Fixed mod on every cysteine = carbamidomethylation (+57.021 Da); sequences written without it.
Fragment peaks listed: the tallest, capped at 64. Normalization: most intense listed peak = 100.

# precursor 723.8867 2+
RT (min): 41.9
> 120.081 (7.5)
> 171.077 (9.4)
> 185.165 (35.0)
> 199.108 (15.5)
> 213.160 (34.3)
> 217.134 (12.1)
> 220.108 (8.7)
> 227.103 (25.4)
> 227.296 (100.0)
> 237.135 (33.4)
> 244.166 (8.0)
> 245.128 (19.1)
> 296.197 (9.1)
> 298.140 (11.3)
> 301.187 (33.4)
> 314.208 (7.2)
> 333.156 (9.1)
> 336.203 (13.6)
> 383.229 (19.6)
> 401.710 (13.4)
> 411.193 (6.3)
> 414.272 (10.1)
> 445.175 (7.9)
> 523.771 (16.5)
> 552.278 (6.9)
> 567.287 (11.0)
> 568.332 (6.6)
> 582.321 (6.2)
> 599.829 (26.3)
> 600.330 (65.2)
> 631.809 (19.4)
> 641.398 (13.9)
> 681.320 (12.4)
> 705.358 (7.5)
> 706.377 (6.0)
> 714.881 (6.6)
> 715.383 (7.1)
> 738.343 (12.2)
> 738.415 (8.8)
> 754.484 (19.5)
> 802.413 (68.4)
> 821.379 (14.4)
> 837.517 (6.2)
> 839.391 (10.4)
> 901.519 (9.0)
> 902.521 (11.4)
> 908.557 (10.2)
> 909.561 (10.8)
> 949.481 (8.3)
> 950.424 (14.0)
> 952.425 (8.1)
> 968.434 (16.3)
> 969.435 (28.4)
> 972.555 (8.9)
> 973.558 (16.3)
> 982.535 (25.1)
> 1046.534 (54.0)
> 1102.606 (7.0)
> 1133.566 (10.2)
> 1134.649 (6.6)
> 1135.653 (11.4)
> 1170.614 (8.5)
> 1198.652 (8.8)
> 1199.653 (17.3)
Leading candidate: VLTSPFPASGM[Oxidation]PVK, 0.75; or VLTSPFPASGMP[Oxidation]VK, 0.15
These differ only in where the modification sits.
Protein: Collagen alpha-2(VIII) chain (COL8A2, P25067)
Measured neutral mass: 1445.759 Da
Marked peaks, taking the likeliest candidate: 120.08 [imm(F)]; 185.17 [a2]; 213.16 [b2]; 296.20 [b3-H2O]; 314.21 [b3]; 383.23 [b4-H2O]; 401.71 [y8++]; 523.77 [y10++]; 567.29 [y11++]; 705.36 [y7]; 714.88 [precursor-H2O++]; 715.38 [precursor-H2O++ iso1]; 738.42 [y8-CH4SO]; 802.41 [y8]; 949.48 [y9]; 982.54 [y10-CH4SO]; 1046.53 [y10]; 1133.57 [y11]; 1170.61 [y12-CH4SO]

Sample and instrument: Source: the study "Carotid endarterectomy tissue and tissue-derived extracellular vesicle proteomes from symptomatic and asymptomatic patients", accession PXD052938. Sample organism: Homo sapiens. Protein cleavage by trypsin. Setup: Orbitrap Exploris 480, HCD.